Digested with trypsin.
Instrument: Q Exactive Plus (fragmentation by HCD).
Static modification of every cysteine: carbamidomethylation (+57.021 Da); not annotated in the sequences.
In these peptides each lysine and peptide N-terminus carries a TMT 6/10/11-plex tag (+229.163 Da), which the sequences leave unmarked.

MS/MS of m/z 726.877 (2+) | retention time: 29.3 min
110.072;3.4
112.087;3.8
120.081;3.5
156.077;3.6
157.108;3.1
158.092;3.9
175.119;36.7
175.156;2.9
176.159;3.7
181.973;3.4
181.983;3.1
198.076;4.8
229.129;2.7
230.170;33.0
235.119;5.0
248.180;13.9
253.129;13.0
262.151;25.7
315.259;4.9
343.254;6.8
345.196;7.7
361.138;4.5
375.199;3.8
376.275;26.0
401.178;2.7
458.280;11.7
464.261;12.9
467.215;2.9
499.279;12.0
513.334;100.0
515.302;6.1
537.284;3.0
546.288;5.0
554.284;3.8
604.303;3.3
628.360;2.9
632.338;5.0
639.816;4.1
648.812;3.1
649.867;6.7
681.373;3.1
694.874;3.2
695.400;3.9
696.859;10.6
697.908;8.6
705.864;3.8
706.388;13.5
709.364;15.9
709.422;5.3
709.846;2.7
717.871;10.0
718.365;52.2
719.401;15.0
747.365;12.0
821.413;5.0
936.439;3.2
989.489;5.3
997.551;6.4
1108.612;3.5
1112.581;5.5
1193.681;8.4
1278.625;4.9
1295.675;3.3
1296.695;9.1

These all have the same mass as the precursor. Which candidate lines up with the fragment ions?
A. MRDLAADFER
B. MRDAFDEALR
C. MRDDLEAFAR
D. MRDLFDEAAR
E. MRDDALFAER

Answer: C
Totals of matched b and y ions: 6 for A, 6 for B, 11 for C, 7 for D and 9 for E.

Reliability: 99%
Matched peaks: 718.365 prec-NH3^2; 175.119 y_1; 230.170 cleaved tag; 706.388 y_6; 464.261 y_4; 747.365 b_4; 717.871 prec-H2O^2; 989.489 b_6; 821.413 y_7; 632.338 b_3; 1278.625 b_9; 639.816 b_9^2; 158.092 y_1-NH3; 112.087 imm(R-NH3); 120.081 imm(F); 604.303 b_8^2; 936.439 y_8; 157.108 y_1-H2O; 229.129 y_2-NH3